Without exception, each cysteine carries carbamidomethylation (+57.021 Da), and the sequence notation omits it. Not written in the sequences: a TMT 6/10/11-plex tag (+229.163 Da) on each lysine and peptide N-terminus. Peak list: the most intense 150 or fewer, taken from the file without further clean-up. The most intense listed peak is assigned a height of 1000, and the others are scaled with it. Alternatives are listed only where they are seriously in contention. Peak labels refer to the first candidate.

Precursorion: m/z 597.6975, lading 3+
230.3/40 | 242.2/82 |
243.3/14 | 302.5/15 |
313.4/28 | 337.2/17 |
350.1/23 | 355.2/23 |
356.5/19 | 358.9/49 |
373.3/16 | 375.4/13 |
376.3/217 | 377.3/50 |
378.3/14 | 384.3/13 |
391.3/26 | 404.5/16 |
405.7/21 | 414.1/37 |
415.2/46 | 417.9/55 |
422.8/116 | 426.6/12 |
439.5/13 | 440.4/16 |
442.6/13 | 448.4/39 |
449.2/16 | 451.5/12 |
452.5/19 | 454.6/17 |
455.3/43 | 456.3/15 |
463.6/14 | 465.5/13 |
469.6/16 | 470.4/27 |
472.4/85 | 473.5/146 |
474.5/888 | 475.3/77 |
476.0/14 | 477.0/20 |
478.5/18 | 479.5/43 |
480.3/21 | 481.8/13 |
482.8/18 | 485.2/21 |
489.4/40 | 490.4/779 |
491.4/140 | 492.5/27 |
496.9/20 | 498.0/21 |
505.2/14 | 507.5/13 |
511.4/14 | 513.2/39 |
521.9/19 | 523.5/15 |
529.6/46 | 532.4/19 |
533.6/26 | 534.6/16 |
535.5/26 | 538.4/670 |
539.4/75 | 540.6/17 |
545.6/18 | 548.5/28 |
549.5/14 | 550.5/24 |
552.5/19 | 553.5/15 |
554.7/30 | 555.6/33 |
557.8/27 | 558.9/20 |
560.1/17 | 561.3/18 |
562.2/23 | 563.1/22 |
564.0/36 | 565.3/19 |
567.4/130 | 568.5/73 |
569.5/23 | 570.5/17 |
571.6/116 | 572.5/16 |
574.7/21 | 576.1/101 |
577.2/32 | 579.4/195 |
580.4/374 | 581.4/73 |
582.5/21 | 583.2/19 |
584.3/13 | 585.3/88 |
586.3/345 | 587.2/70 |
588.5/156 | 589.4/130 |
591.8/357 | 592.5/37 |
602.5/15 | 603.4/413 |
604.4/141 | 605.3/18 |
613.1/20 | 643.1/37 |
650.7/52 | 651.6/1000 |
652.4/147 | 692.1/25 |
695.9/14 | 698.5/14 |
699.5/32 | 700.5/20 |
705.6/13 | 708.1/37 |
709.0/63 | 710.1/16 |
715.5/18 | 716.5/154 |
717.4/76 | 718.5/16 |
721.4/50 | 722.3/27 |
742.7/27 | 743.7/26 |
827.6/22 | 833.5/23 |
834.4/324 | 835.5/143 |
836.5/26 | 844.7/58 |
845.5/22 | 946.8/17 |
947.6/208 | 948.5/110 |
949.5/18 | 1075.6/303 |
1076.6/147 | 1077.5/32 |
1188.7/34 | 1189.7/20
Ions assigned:
y1+: 376.3
y2+: 490.4
y3+: 603.4
y4+: 716.5
y5+: 844.7
y5++: 422.8
y6++: 479.5
y11++: 708.1
b2+: 448.4
b5+: 721.4
b6+: 834.4
b7+: 947.6
b7++: 474.5
b8+: 1075.6
b8++: 538.4
b9+: 1188.7
b10++: 651.6
y5-NH3+: 827.6
p-H2O+++: 591.8
y2+ M+1: 491.4
y3+ M+1: 604.4
y4+ M+1: 717.4
b5+ M+1: 722.3
b6+ M+1: 835.5
y5+ M+1: 845.5
b7+ M+1: 948.5
b8+ M+1: 1076.6
b9+ M+1: 1189.7
Proposed peptides:
  FATGDIIQIINK | high
Modifications: only the fixed ones | Formula: C77[13C]8H141N17[15N]2O22 | Mass error: -0.1 ppm | Matched intensity: 57% | Cleavages seen: 9 of 11 | From protein: 55 kDa erythrocyte membrane protein (MPP1, Q00013) | Location: 186-197 | Organism: Homo sapiens | Neutral mass: 1790.071 Da | Order not fixed by the main ion series: T3-D5

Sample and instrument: Species sampled: Homo sapiens. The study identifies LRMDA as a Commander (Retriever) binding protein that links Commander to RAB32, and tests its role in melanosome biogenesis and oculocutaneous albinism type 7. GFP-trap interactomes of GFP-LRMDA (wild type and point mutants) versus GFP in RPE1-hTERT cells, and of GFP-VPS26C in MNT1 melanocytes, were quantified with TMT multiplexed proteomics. Sample conditions: material: GFP-trap pulldown from cultured cells; treatment: GFP-trap pull-down; method: TMT 10plex, high-pH fractionated, SPS-MS3, Proteome Discoverer result file. Digestion enzyme: trypsin. The technique used to fragment the peptides was CID. Fragment tolerance: 0.5 m/z.